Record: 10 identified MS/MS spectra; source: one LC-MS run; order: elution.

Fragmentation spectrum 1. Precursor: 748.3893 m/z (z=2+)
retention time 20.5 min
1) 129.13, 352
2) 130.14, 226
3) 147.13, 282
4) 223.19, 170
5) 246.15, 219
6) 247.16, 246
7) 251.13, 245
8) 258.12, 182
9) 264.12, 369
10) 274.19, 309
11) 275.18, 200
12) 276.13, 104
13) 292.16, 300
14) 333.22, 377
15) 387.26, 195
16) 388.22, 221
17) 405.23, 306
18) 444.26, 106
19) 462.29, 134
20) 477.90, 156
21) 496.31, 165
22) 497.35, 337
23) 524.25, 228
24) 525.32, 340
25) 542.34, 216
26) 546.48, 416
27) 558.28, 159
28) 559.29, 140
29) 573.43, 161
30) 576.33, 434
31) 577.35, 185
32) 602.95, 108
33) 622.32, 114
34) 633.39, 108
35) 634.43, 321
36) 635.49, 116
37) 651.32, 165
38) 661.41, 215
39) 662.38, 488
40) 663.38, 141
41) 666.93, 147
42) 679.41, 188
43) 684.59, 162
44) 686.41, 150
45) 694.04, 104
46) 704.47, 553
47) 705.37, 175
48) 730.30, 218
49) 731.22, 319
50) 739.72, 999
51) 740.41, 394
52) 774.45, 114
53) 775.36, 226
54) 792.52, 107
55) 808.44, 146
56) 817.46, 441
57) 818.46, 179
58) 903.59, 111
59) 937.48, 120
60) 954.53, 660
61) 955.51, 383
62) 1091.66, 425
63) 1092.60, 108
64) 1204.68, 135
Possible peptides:
1. QYLHHIKNEGEK [99%]
From protein: fructose-bisphosphatase (Tb09.211.0540, Q38EA4)
Observed mass: 1494.764 Da
Peak annotations: 739.72 [p-H2O++], 954.53 [y8], 704.47 [y6], 662.38 [b5-NH3], 817.46 [y7], 576.33 [y5], 1091.66 [y9], 546.48 [y9++], 955.51 [y8 isotope], 333.22 [y3], 264.12 [a2], 129.13 [y1-H2O], 525.32 [b4-NH3], 274.19 [b2-H2O], 405.23 [b3], 292.16 [b2], 147.13 [y1], 524.25 [b4-H2O], 775.36 [b6-NH3], 388.22 [b3-NH3], 542.34 [b4], 661.41 [b5-H2O], 387.26 [b3-H2O], 679.41 [b5], 577.35 [y5 isotope], 818.46 [y7 isotope], 705.37 [y6 isotope], 651.32 [a5], 684.59 [y11++], 558.28 [y5-H2O], 477.90 [y8++], 686.41 [y6-H2O], 663.38 [b5-NH3 isotope], 1204.68 [y10], 462.29 [y4], 937.48 [y8-NH3], 774.45 [b6-H2O], 903.59 [b7-NH3], 1092.60 [y9 isotope], 602.95 [y10++], 792.52 [b6], 444.26 [y4-H2O]

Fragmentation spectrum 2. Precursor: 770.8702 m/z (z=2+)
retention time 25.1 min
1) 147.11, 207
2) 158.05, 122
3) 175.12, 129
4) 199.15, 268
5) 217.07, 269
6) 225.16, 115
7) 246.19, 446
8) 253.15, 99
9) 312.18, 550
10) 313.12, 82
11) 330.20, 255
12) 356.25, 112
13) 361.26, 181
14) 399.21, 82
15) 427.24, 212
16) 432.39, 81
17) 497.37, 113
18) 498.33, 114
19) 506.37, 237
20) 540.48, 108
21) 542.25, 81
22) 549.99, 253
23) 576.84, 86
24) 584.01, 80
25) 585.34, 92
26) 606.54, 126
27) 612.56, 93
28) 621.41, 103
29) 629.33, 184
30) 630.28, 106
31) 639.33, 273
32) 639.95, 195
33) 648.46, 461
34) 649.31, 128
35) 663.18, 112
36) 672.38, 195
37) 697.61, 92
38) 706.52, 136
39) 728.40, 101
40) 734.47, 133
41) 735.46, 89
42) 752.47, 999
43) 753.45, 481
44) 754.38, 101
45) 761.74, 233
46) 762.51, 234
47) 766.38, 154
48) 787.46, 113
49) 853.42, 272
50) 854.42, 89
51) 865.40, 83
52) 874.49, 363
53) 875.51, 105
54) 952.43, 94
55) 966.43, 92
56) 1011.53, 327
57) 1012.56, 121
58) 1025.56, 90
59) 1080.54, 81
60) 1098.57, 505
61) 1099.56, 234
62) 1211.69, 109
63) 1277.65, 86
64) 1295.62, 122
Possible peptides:
1. ESLLSHSDSSHDVK [99%]
From protein: Trans sialidase, putative (Tb05.29K2.440, Q57VW9)
Observed mass: 1539.726 Da
Peak annotations: 312.18 [b3-H2O], 1098.57 [y10], 648.46 [b12++], 246.19 [y2], 874.49 [y8], 1011.53 [y9], 639.33 [a6 or b12-H2O++], 217.07 [b2], 199.15 [b2-H2O], 330.20 [b3], 549.99 [y10++], 506.37 [y9++], 1099.56 [y10 isotope], 147.11 [y1], 672.38 [y6], 361.26 [y3], 706.52 [y13++], 606.54 [y11++], 1295.62 [b12], 1012.56 [y9 isotope], 498.33 [y4], 787.46 [y7], 1211.69 [y11], 875.51 [y8 isotope], 585.34 [y5], 1025.56 [b10-H2O], 1277.65 [b12-H2O], 1080.54 [y10-H2O]

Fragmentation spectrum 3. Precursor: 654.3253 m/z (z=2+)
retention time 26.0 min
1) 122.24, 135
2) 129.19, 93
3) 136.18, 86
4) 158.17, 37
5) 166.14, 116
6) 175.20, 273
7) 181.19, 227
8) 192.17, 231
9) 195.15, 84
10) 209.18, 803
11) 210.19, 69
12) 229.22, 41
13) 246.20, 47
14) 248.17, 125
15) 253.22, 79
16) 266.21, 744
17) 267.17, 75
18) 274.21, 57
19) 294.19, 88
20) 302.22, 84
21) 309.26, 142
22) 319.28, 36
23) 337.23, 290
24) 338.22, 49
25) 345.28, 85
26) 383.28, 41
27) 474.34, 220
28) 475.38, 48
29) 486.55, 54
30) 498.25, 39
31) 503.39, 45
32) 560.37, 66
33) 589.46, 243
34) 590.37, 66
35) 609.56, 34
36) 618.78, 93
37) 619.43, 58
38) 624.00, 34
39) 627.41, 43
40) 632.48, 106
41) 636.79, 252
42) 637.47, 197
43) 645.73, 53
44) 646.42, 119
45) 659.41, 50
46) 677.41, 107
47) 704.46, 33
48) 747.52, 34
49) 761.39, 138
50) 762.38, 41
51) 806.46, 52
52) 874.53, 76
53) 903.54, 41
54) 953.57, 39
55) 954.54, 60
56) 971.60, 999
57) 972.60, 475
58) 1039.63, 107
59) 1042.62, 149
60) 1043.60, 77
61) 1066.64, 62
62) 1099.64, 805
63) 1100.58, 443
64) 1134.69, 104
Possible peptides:
1. AHGAPLGDDEVAR [99%]
From protein: Transketolase (Tb08.11J15.550, Q57YL8)
Observed mass: 1306.636 Da
Peak annotations: 971.60 [y9], 1099.64 [y11], 209.18 [b2], 266.21 [b3], 972.60 [y9 isotope], 1100.58 [y11 isotope], 337.23 [b4], 175.20 [y1], 589.46 [y5], 192.17 [b2-NH3], 181.19 [a2], 474.34 [y4], 1042.62 [y10], 309.26 [a4], 761.39 [y7], 248.17 [b3-H2O], 618.78 [y12++], 345.28 [y3], 1043.60 [y10 isotope], 874.53 [y8], 590.37 [y5 isotope], 954.54 [y9-NH3], 486.55 [y9++], 806.46 [a9], 475.38 [y4 isotope], 246.20 [y2], 762.38 [y7 isotope], 229.22 [y2-NH3], 953.57 [y9-H2O], 158.17 [y1-NH3], 319.28 [b4-H2O], 704.46 [y6]

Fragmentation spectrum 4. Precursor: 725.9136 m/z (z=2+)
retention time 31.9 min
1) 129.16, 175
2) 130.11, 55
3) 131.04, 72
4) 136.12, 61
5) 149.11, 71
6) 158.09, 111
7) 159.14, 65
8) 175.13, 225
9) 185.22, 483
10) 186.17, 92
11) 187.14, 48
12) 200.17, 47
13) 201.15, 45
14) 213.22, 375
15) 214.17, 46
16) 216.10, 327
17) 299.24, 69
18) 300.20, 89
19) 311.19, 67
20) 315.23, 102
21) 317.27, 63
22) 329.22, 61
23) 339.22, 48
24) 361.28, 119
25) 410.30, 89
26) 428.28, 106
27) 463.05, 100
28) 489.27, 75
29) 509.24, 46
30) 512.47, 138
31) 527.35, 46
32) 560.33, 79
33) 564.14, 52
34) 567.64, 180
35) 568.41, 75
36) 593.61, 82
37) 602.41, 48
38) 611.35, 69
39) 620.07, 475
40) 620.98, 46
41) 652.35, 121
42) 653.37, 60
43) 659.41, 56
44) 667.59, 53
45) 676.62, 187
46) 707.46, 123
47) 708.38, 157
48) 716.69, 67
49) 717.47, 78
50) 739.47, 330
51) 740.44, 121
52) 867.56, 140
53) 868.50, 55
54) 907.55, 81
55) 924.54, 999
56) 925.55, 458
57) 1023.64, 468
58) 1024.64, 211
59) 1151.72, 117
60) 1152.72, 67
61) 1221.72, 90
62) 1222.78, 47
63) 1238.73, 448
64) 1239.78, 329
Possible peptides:
1. VLSQVGKSYKWR [99%]
From protein: Acetyl-CoA carboxylase, putative (Tb08.10K10.720, Q57YR7)
Observed mass: 1449.813 Da
Peak annotations: 924.54 [y7], 185.22 [a2], 620.07 [y10++], 1023.64 [y8], 925.55 [y7 isotope], 1238.73 [y10], 213.22 [b2], 739.47 [y5], 1239.78 [y10 isotope], 175.13 [y1], 1024.64 [y8 isotope], 676.62 [y11++], 867.56 [y6], 512.47 [y8++], 652.35 [y4], 740.44 [y5 isotope], 361.28 [y2], 1151.72 [y9], 158.09 [y1-NH3], 428.28 [b4], 463.05 [y7++], 1221.72 [y10-NH3], 300.20 [b3], 410.30 [b4-H2O], 907.55 [y7-NH3], 489.27 [y3], 1152.72 [y9 isotope], 136.12 [Y immonium], 653.37 [y4 isotope], 868.50 [y6 isotope], 1222.78 [y10-NH3 isotope], 509.24 [b5-H2O], 527.35 [b5]

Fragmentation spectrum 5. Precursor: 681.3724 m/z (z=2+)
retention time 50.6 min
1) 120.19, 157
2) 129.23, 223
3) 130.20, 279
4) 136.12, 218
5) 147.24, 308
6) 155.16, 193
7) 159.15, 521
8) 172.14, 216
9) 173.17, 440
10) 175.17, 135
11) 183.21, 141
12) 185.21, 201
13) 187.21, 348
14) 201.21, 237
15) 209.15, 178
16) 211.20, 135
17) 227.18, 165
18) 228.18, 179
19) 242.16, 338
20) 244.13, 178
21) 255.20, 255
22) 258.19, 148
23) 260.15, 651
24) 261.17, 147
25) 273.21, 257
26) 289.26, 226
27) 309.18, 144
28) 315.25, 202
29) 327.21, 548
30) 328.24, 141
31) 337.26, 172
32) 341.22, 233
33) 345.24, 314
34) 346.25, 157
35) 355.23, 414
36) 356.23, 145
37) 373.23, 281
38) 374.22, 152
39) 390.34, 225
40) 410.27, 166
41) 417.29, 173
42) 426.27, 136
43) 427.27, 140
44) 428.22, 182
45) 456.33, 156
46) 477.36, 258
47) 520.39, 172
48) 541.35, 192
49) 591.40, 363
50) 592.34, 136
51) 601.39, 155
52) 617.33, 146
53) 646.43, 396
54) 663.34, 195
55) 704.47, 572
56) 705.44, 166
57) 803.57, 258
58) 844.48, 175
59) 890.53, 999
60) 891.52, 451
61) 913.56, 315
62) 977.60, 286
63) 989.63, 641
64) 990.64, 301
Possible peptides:
1. GDSIVSVLNSTAAK [99%]
From protein: ODAD1 central coiled coil region domain-containing protein (Tb05.1P6.560, Q57ZQ9)
Observed mass: 1360.730 Da
Peak annotations: 890.53 [y9], 260.15 [b3], 989.63 [y10], 704.47 [y7], 891.52 [y9 isotope], 173.17 [b2], 355.23 [b4-H2O], 591.40 [y6], 242.16 [b3-H2O], 345.24 [a4], 147.24 [y1], 990.64 [y10 isotope], 373.23 [b4], 130.20 [y1-NH3], 477.36 [y5], 803.57 [y8], 201.21 [y2-NH3], 289.26 [y3], 390.34 [y4], 129.23 [y1-H2O], 155.16 [b2-H2O], 541.35 [b6-H2O], 705.44 [y7 isotope], 356.23 [b4-H2O isotope], 592.34 [y6 isotope]

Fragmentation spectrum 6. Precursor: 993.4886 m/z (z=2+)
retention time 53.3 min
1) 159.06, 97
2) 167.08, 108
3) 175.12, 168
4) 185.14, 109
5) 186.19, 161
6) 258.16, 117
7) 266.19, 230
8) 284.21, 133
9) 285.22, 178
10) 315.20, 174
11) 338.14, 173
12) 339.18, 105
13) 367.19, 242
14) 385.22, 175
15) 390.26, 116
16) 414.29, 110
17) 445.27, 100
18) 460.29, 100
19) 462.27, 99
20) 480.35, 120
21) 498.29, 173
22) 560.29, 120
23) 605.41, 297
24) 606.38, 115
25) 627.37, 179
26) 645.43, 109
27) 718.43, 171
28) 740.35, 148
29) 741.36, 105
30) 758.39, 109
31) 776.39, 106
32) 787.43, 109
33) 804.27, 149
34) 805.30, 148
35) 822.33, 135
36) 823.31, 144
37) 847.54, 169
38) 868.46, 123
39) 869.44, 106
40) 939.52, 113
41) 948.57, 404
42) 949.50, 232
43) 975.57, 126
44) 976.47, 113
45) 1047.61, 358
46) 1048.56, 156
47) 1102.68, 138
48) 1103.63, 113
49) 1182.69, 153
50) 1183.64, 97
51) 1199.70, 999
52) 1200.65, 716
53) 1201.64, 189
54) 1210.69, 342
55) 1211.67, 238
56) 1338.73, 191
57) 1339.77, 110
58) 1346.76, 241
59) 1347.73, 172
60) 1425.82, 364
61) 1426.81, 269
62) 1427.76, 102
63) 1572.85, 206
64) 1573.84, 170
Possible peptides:
1. VGQEFSQYVTEISQSQR [99%]
From protein: Transmembrane protein 188 (Tb08.29O4.629, Q57VL8)
Observed mass: 1984.963 Da
Peak annotations: 948.57 [y8], 1425.82 [y12], 1047.61 [y9], 1210.69 [y10], 605.41 [y5], 1426.81 [y12 isotope], 1211.67 [y10 isotope], 949.50 [y8 isotope], 1572.85 [y13], 1338.73 [y11], 285.22 [b3], 718.43 [y6], 1573.84 [y13 isotope], 847.54 [y7], 175.12 [y1], 1048.56 [y9 isotope], 390.26 [y3], 606.38 [y5 isotope], 939.52 [b8], 414.29 [b4], 1339.77 [y11 isotope], 758.39 [b7-H2O], 776.39 [b7]

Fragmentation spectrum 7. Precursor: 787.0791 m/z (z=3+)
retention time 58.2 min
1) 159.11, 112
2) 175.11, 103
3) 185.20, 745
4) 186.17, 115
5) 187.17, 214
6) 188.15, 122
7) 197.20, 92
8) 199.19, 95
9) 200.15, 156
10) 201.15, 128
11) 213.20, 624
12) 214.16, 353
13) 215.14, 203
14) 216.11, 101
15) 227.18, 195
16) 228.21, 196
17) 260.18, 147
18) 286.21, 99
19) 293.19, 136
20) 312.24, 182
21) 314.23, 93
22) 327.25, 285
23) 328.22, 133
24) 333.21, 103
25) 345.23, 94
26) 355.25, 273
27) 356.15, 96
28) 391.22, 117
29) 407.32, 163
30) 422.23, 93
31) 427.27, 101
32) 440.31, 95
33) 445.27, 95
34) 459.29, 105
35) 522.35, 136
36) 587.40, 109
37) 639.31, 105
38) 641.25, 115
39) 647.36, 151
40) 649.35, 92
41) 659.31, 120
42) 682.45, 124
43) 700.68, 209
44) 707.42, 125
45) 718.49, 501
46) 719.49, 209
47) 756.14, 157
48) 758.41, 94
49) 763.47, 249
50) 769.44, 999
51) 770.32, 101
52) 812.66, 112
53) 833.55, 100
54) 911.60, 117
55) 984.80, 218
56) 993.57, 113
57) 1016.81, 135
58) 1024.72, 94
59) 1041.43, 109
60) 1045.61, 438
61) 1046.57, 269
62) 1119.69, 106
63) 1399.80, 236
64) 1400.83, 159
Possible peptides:
1. VLVNLYEEPEKPDDPVDFIK [99%]
From protein: c-Myc-binding protein (Tb09.211.0775, Q38E79)
Observed mass: 2358.215 Da
Peak annotations: 185.20 [a2], 213.20 [b2], 718.49 [y6], 1045.61 [y9], 1046.57 [y9 isotope], 1399.80 [y12], 700.68 [y12++], 719.49 [y6 isotope], 312.24 [b3], 407.32 [y3], 1400.83 [y12 isotope], 260.18 [y2], 522.35 [y4], 812.66 [b14-H2O++], 587.40 [y10++], 833.55 [y7], 1024.72 [y17++]

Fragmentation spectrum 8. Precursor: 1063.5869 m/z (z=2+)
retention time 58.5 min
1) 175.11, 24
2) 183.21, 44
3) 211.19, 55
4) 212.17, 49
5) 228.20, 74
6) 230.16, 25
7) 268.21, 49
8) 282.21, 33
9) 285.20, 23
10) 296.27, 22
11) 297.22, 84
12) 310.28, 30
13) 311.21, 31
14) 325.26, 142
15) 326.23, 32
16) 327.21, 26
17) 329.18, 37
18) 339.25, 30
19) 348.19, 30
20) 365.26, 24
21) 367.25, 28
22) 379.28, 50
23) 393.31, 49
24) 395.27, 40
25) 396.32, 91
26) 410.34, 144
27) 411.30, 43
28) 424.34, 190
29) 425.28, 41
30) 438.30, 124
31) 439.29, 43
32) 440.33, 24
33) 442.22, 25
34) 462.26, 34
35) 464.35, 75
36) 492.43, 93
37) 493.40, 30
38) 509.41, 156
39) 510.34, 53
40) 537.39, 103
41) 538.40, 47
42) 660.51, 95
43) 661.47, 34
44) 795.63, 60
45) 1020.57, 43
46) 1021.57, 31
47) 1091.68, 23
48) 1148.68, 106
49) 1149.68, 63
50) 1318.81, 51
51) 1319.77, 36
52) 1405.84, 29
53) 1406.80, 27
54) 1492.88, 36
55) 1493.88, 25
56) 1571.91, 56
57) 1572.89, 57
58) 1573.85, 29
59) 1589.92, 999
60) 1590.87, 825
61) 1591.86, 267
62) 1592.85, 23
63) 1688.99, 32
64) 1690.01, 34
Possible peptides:
1. LGGPLVPSSGIGASASDVVSLSR [99%]
From protein: Mevalonate kinase (Tb04.1D20.470, Q57Y11)
Observed mass: 2125.159 Da
Peak annotations: 1589.92 [y17], 1590.87 [y17 isotope], 509.41 [a6], 410.34 [a5], 325.26 [b4], 438.30 [b5], 1148.68 [y12], 537.39 [b6], 660.51 [y6], 297.22 [a4], 228.20 [b3], 1149.68 [y12 isotope], 795.63 [y17++], 1571.91 [y17-H2O], 211.19 [b3-NH3], 1318.81 [y14], 538.40 [b6 isotope], 1020.57 [y10], 439.29 [b5 isotope], 1319.77 [y14 isotope], 1492.88 [y16], 661.47 [y6 isotope], 462.26 [y4], 1690.01 [y18 isotope], 1688.99 [y18], 1021.57 [y10 isotope], 1405.84 [y15], 1406.80 [y15 isotope], 1493.88 [y16 isotope], 175.11 [y1], 1091.68 [y11]

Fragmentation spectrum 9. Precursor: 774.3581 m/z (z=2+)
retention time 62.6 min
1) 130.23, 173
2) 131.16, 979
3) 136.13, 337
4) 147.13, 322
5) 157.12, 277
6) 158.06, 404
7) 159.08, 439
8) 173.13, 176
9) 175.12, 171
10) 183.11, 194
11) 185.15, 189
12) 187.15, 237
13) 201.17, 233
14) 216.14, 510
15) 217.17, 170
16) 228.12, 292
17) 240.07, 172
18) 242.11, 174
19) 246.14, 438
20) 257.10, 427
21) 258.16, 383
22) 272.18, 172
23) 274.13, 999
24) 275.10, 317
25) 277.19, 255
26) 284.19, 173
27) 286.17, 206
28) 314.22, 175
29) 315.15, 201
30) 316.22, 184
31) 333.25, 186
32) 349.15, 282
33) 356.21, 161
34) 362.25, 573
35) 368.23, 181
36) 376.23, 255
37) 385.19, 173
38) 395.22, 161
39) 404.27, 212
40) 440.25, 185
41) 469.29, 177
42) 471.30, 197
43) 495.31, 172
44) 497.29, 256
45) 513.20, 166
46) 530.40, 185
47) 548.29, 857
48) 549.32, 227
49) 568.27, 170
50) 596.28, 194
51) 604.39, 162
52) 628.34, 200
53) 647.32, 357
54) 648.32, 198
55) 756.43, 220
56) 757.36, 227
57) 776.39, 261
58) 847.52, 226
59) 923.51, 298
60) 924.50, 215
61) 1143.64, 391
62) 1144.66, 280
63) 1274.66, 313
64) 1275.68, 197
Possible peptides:
1. LC[Carbamidomethyl]MGYFEVWSQK [99%]
From protein: Nodulin-like domain-containing protein (Tb07.10C21.10, Q582K9)
Observed mass: 1546.702 Da
Peak annotations: 274.13 [b2], 548.29 [y4], 362.25 [y3], 159.08 [W immonium], 246.14 [a2], 257.10 [y2-H2O], 1143.64 [y9], 647.32 [y5], 136.13 [Y immonium], 147.13 [y1], 1274.66 [y10], 923.51 [y7], 1144.66 [y9 isotope], 776.39 [y6], 549.32 [y4 isotope], 924.50 [y7 isotope], 648.32 [y5 isotope], 1275.68 [y10 isotope]

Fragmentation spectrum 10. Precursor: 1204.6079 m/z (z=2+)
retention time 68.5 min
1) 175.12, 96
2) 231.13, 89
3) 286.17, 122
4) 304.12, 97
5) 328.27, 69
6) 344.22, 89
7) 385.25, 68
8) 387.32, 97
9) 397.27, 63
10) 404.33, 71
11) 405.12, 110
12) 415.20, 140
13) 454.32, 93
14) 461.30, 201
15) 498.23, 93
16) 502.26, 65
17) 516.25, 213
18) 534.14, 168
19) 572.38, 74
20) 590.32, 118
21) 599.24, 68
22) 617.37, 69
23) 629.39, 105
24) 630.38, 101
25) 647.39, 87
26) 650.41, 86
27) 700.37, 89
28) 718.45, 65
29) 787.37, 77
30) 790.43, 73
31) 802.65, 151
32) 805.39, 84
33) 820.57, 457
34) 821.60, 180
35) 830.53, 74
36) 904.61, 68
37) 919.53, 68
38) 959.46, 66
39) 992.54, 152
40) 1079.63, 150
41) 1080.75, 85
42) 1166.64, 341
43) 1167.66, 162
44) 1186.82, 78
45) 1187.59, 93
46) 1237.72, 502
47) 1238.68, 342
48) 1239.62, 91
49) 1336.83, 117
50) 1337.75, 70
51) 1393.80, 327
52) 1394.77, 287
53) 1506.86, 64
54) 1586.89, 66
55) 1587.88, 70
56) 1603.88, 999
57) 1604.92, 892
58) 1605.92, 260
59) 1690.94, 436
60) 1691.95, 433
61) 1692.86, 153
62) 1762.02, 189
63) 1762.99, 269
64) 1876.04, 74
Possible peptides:
1. TSDTELASPLGVASSGDGINTLFR [99%]
From protein: Uncharacterized protein (Tb11.18.0003, Q386T2)
Observed mass: 2407.201 Da
Peak annotations: 1603.88 [y16], 1604.92 [y16 isotope], 1237.72 [y12], 820.57 [y7], 1690.94 [y17], 1691.95 [y17 isotope], 1238.68 [y12 isotope], 1166.64 [y11], 1393.80 [y14], 1394.77 [y14 isotope], 516.25 [b5-H2O], 1762.02 [y18], 821.60 [y7 isotope], 534.14 [b5], 1167.66 [y11 isotope], 992.54 [y9], 802.65 [y16++], 1079.63 [y10], 286.17 [b3-H2O], 1336.83 [y13], 405.12 [b4], 629.39 [b6-H2O], 304.12 [b3], 387.32 [b4-H2O], 175.12 [y1], 700.37 [b7-H2O], 647.39 [b6], 650.41 [y5], 1080.75 [y10 isotope], 805.39 [b8], 787.37 [b8-H2O], 1587.88 [y16-NH3 isotope], 1337.75 [y13 isotope], 1586.89 [y16-NH3], 718.45 [b7], 1506.86 [y15]

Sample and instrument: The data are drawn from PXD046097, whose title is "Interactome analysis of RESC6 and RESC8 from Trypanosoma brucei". Organism: Trypanosoma brucei. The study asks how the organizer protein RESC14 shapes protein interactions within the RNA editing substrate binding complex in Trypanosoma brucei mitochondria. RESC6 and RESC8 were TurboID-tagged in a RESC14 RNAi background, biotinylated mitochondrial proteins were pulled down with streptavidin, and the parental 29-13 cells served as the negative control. Biotin labelling (100 µM, 20 min), mitochondrial isolation, streptavidin bead pulldown, SDS-aided on-bead precipitation and trypsin digestion; nano-LC on a 65 cm CSH C18 column, Orbitrap Fusion Lumos, DDA with HCD and ion trap MS2. Digested with trypsin. The spectra come from Orbitrap Fusion Lumos, and fragmentation was by HCD. Expect fragment mass errors of up to 0.5 m/z.